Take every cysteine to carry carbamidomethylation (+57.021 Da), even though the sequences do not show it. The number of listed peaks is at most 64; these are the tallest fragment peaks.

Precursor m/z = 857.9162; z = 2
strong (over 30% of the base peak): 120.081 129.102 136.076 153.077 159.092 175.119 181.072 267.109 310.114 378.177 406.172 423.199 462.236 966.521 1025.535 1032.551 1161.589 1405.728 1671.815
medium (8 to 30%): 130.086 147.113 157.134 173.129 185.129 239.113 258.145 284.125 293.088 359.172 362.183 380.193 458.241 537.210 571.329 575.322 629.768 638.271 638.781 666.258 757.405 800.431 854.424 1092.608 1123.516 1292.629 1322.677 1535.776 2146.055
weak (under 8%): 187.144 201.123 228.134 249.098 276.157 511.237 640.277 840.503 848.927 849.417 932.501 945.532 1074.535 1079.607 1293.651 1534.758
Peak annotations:
120.081	Imm-F
129.102	y1-18
130.086	y1-17
147.113	y1
153.077	a1
159.092	Imm-W
181.072	b1
258.145	y2-18
276.157	y2
310.114	b2
359.172	int PFN
423.199	b3
458.241	int PFNV
462.236	y3
575.322	y4
757.405	int PFNVLW
1032.551	y8
1161.589	y9
1292.629	y10
1405.728	y11
1534.758	y12
Peptide: (+43.01)-HELMEPFNVLWEK (0.90)
Mods: carbamylation on the N-terminus
Chemical formula: C79H115N19O22S
Bond coverage: 9 of 12
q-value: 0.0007
Residues whose order the peaks leave open: P6-V9

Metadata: The sample was prepared from Nematostella vectensis. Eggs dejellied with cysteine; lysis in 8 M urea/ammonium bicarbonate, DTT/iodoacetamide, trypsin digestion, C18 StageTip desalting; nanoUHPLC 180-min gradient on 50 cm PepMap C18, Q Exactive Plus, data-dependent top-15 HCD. The proteins underwent trypsin digestion. Peaks come from MaxQuant's processed lists, in which most multiply charged fragments are given as 1+.